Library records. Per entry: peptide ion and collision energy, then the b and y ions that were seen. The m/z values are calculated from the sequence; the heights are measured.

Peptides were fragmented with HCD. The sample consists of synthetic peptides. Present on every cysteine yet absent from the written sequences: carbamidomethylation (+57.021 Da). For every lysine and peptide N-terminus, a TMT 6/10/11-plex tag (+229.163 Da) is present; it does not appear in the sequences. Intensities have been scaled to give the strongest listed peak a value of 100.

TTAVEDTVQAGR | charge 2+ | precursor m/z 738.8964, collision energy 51
175.119; 64 = y1,
232.140; 17 = y2,
303.178; 19 = y3,
331.218; 48 = b1,
431.236; 6 = y4,
432.266; 55 = b2,
503.303; 100 = b3,
530.305; 8 = y5,
602.371; 44 = b4,
631.352; 30 = y6,
731.414; 17 = b5,
746.379; 5 = y7,
846.441; 42 = b6,
875.422; 2 = y8,
947.488; 4 = b7,
974.490; 1 = y9,
1045.527; 1 = y10

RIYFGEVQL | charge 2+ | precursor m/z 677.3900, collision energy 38
132.102; 8 = y1,
260.160; 8 = y2,
359.229; 1 = y3,
386.271; 8 = b1,
405.247; 3 = b4^2,
433.758; 9 = b5^2,
498.279; 100 = b6^2,
499.355; 2 = b2,
547.813; 24 = b7^2,
611.843; 26 = b8^2,
662.419; 3 = b3,
809.487; 2 = b4,
866.509; 5 = b5,
995.551; 40 = b6,
1094.620; 8 = b7,
1222.678; 1 = b8

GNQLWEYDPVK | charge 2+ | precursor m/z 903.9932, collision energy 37
287.192; 5 = b1,
376.276; 39 = y1,
401.235; 12 = b2,
475.344; 5 = y2,
529.293; 37 = b3,
572.397; 100 = y3,
642.377; 30 = b4,
687.424; 6 = y4,
828.457; 13 = b5,
850.487; 5 = y5,
957.499; 16 = b6,
979.530; 4 = y6,
1120.562; 5 = b7,
1165.609; 4 = y7,
1235.589; 26 = b8,
1278.693; 1 = y8

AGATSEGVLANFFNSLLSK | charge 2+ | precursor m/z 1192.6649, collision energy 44
301.207; 37 = b1,
358.229; 46 = b2,
376.276; 36 = y1,
429.266; 48 = b3,
463.308; 42 = y2,
530.314; 36 = b4,
576.392; 23 = y3,
617.346; 25 = b5,
689.476; 9 = y4,
746.388; 41 = b6,
776.508; 8 = y5,
803.410; 100 = b7,
890.551; 4 = y6,
902.478; 63 = b8,
1015.562; 23 = b9,
1037.619; 2 = y7,
1086.599; 10 = b10,
1184.688; 2 = y8,
1200.642; 11 = b11,
1347.711; 2 = b12,
1369.768; 1 = y10